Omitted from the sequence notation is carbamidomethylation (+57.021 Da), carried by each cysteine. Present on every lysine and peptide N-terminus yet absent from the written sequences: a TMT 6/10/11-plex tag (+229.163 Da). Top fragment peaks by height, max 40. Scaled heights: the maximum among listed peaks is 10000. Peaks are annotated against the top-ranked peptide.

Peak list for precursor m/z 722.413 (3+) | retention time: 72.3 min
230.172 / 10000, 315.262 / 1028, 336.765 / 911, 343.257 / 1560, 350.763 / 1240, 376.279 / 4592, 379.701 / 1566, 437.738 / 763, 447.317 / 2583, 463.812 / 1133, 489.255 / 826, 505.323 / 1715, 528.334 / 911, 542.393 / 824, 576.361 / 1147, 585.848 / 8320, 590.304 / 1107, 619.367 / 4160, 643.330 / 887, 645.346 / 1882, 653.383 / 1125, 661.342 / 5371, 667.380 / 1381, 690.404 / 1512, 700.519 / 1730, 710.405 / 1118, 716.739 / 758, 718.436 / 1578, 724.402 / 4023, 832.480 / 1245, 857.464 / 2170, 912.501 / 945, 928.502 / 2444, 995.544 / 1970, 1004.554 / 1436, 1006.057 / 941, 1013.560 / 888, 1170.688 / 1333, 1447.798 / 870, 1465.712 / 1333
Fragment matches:
376.279	y1 +K
505.323	y2 +E
619.367	y3 +N
718.436	y4 +V
832.480	y5 +N
995.544	y6 +Y
1465.712	y10
343.257	b1 +L
700.519	b2 +K
350.763	b2²⁺
463.812	b4²⁺ +PE
528.334	b5²⁺ +E
1170.688	b6 +D
585.848	b6²⁺
667.380	b7²⁺ +Y
1447.798	b8 +N
724.402	b8²⁺
315.262	a1
716.739	p-NH3³⁺
230.172	whole tag
Ranking:
1. LKPEEDYNVNEK, probability 0.99
PTMs: only the fixed ones | Formula: C88[13C]12H160N19[15N]3O30 | Calculated monoisotopic mass: 2164.1984 Da | Intensity explained: 63% | Species: Desulfitobacterium hafniense | Precursor neutral mass: 2164.217 Da | Order taken from the database: P3-E4

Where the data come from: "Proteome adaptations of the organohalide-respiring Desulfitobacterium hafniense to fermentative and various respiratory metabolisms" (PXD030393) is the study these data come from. The sample analysed here came from Desulfitobacterium hafniense DCB-2. Protease: trypsin. Fragmentation by HCD; spectra measured on Orbitrap Fusion Lumos.